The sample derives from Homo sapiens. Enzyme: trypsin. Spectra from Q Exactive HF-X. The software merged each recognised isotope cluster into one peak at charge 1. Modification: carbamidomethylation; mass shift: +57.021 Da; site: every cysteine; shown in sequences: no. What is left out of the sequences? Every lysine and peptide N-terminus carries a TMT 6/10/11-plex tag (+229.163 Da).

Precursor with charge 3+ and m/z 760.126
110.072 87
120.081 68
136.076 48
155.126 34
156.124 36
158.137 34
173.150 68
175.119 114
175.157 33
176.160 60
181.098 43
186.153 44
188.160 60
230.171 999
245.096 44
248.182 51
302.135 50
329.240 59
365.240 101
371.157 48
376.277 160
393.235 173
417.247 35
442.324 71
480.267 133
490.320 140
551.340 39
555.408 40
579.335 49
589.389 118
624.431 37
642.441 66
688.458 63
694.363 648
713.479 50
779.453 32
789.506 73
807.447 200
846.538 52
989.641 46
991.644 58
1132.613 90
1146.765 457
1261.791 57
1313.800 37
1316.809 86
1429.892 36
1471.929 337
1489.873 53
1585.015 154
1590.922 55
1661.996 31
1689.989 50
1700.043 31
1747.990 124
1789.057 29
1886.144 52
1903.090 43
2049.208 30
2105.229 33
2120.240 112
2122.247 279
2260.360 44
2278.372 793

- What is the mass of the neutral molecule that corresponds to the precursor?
  The expression (m/z − 1.00728) × 3 evaluates to 2277.356 Da.

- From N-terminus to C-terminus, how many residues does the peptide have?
  It has 14 residues.

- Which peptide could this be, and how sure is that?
  YSVDIPLDKTVVNK - 99%

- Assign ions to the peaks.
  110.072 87 none
120.081 68 none
136.076 48 Y immonium
155.126 34 none
156.124 36 none
158.137 34 none
173.150 68 none
175.119 114 none
175.157 33 none
176.160 60 none
181.098 43 none
186.153 44 none
188.160 60 none
230.171 999 cleaved tag
245.096 44 none
248.182 51 none
302.135 50 int(SVD)
329.240 59 none
365.240 101 a1
371.157 48 none
376.277 160 y1
393.235 173 b1
417.247 35 none
442.324 71 none
480.267 133 b2
490.320 140 y2
551.340 39 a3
555.408 40 none
579.335 49 b3
589.389 118 y3
624.431 37 none
642.441 66 none
688.458 63 y4
694.363 648 b4
713.479 50 none
779.453 32 a5
789.506 73 y5
807.447 200 b5
846.538 52 none
989.641 46 none
991.644 58 none
1132.613 90 b8
1146.765 457 y6
1261.791 57 y7
1313.800 37 none
1316.809 86 none
1429.892 36 none
1471.929 337 y9
1489.873 53 b9
1585.015 154 y10
1590.922 55 b10
1661.996 31 a11
1689.989 50 b11
1700.043 31 y11
1747.990 124 none
1789.057 29 b12
1886.144 52 y13
1903.090 43 b13
2049.208 30 none
2105.229 33 none
2120.240 112 none
2122.247 279 none
2260.360 44 none
2278.372 793 precursor

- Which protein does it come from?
  Large ribosomal subunit protein eL27 (RPL27, P61353), residues 85 to 98.